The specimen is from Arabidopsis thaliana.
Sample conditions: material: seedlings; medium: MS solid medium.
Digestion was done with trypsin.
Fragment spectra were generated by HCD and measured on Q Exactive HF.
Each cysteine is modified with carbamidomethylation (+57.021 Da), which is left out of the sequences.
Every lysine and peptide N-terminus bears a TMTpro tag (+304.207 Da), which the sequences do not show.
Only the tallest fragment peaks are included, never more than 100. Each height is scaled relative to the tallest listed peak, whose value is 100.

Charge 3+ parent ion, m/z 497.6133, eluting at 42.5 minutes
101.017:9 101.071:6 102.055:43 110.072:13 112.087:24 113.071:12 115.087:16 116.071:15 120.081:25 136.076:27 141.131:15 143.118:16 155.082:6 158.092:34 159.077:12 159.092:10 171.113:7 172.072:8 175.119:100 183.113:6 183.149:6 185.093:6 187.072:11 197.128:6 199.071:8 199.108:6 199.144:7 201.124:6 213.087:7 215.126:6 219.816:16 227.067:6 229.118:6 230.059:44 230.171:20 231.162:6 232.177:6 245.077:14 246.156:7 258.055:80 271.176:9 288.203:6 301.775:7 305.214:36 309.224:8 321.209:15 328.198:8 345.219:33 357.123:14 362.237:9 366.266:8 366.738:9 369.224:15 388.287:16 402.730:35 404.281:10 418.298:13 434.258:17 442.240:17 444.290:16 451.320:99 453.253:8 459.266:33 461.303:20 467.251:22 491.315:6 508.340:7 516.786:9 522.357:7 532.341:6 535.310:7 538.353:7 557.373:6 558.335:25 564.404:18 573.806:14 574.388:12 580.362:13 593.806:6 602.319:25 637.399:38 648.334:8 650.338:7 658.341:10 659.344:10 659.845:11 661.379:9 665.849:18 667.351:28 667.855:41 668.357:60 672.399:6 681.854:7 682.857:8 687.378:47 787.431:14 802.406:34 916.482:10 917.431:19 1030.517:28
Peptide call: RLDDEVNGLR [99%]
Modified residues: only the fixed ones
Molecular formula: C56[13C]7H108N18[15N]2O21
Precursor mass error: +0.5 ppm
Share of listed intensity explained: 35%
Measured neutral mass: 1489.818 Da
Explained peaks: 175.119 (y(1)+), 687.378 (y(6)+), 102.055 (immonium E), 305.214 (cleaved tag), 402.730 (b(4)++), 158.092 (y(1)-NH3+), 802.406 (y(7)+), 459.266 (y(4)+), 1030.517 (y(9)+), 558.335 (y(5)+), 602.319 (b(8)++), 112.087 (immonium R-NH3), 467.251 (b(5)++), 917.431 (y(8)+), 442.240 (y(4)-NH3+), 787.431 (b(4)-NH3+), 573.806 (b(7)++), 271.176 (y(2)-NH3+), 516.786 (b(6)++), 328.198 (y(3)-NH3+), 231.162 (b(1)++), 557.373 (b(2)-NH3+), 672.399 (b(3)-NH3+), 288.203 (y(2)+), 593.806 (b(8)-NH3++)